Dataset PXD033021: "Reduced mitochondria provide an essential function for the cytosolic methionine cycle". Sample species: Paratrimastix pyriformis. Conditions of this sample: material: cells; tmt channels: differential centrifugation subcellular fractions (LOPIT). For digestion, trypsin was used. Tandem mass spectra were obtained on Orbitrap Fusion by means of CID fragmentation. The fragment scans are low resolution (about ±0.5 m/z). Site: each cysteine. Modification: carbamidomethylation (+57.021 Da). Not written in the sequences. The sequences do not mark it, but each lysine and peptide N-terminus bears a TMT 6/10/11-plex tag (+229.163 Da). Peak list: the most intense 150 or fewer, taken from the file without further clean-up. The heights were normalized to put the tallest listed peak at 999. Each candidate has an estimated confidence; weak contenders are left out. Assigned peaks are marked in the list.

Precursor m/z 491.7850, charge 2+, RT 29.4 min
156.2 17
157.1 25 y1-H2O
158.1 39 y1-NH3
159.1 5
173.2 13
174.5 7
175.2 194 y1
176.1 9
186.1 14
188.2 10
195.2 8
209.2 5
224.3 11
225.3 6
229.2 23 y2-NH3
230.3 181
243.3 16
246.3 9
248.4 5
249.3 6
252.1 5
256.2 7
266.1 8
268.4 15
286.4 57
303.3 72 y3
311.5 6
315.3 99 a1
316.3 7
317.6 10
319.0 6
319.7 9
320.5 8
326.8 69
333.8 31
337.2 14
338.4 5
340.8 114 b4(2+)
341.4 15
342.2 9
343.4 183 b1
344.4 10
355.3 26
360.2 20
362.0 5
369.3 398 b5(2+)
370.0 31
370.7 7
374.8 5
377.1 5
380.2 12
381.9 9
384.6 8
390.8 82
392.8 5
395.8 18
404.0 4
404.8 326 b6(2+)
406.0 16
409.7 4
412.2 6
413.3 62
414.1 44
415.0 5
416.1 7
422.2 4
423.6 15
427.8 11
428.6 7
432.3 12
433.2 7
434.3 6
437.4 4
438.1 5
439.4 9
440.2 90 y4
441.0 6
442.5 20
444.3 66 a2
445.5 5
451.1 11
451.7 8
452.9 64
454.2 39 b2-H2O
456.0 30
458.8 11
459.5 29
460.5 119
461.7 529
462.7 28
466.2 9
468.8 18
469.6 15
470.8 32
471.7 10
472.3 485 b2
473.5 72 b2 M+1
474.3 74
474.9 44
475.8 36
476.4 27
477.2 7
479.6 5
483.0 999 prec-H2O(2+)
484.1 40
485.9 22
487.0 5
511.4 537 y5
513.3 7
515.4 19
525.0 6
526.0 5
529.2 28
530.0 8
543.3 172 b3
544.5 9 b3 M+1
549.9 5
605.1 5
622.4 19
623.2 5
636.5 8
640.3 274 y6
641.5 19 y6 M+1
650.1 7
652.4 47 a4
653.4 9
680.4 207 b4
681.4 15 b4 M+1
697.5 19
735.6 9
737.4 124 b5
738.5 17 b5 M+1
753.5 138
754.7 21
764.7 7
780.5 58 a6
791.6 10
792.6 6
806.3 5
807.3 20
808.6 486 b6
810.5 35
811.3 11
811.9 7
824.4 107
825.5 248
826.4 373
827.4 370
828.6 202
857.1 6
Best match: LEAHGAR
Posterior probability: 99%
Precursor error: -0.4 ppm | Explained intensity: 56% | Backbone bonds with an ion: 6 of 6 | Source protein: NADPH-dependent oxidoreductase (PAPYR_896, A0ABQ8UXJ1) | Protein positions: 181-187